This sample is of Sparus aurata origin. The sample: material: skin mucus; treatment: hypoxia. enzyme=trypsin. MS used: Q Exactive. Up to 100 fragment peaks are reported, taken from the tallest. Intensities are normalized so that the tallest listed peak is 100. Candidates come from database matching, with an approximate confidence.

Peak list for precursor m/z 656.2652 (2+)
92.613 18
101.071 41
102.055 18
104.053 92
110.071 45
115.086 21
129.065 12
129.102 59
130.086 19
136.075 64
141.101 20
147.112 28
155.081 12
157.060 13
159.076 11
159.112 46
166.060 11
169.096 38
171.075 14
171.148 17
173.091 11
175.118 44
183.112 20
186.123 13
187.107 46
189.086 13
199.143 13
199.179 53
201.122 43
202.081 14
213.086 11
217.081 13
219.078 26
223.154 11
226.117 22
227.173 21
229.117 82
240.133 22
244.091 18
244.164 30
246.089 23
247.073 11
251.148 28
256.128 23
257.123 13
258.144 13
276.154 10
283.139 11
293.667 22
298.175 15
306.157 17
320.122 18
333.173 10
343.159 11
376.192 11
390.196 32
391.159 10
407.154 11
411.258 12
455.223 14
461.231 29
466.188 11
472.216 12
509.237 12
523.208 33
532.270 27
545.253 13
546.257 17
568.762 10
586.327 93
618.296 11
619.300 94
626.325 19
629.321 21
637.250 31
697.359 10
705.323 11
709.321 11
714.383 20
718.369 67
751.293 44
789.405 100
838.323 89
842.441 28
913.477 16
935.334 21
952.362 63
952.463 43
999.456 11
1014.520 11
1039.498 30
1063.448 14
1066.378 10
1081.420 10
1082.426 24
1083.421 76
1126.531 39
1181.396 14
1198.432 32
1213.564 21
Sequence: IDMNSNNGC[Carbamidomethyl]MR [very strong, 99%]
Chemical formula: C48H82N18O19S3; Precursor mass error: -0.6 ppm; Matched intensity: 23%; Bond coverage: 10 of 10; Taxon: Sparus aurata; Residues whose order the peaks leave open: none
Annotation:
ion	m/z
immonium M	104.053
y1	175.118
a2	201.122
b2	229.117
y2	306.157
y3	466.188
y4	523.208
y5	637.250
y6	751.293
y7	838.323
y8-17	935.334
y8	952.362
y9-17	1066.378
y10-17	1181.396
y10	1198.432